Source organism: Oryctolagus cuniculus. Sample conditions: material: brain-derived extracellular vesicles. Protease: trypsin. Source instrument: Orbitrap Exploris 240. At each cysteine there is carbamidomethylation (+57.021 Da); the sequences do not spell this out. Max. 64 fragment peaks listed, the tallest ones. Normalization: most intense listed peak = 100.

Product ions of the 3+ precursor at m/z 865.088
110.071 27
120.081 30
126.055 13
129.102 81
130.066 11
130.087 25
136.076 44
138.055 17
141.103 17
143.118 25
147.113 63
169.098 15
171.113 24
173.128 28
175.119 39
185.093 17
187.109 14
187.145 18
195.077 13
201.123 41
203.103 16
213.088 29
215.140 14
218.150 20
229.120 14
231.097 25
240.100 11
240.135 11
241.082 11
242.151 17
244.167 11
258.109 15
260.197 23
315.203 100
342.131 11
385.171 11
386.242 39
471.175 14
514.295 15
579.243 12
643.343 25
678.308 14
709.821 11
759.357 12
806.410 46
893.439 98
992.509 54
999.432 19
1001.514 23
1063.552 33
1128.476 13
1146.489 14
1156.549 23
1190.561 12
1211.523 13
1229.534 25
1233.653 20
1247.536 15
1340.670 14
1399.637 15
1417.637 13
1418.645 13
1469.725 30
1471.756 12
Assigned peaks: 147.113: y1, 218.150: y2, 315.203: y3, 386.242: y4, 514.295: y5, 643.343: y6, 806.410: y7, 893.439: y8, 992.509: y9, 1063.552: y10, 1233.653: y12, 231.097: b2, 1146.489: b10, 1247.536: b11, 1417.637: b13, 129.102: y1-H2O, 130.087: y1-NH3, 201.123: y2-NH3, 213.088: b2-H2O, 342.131: b3-H2O, 471.175: b4-H2O, 999.432: b9-H2O, 1128.476: b10-H2O, 1229.534: b11-H2O, 1399.637: b13-H2O, 203.103: a2, 141.103: int. AP-CO, 143.118: int. IG-CO, 169.098: int. AP, 171.113: int. IG, 187.109: int. VS, 187.145: int. TI-CO, 215.140: int. TI, 229.120: int. VE, 240.100: int. EQ-H2O, 240.135: int. APA, 242.151: int. GLA, 258.109: int. EQ, 136.076: imm(Y), 1418.645: b13 13C
ID: ETEEADDKVETIGLAVSYEQAPAK (secure)
Formula: C111H177N27O44
Theoretical neutral mass: 2592.2443 Da
Matched intensity: 72%
Organism: Oryctolagus cuniculus
Measured neutral mass: 2592.242 Da
Order not shown by the fragments: E1-T2, E3-E10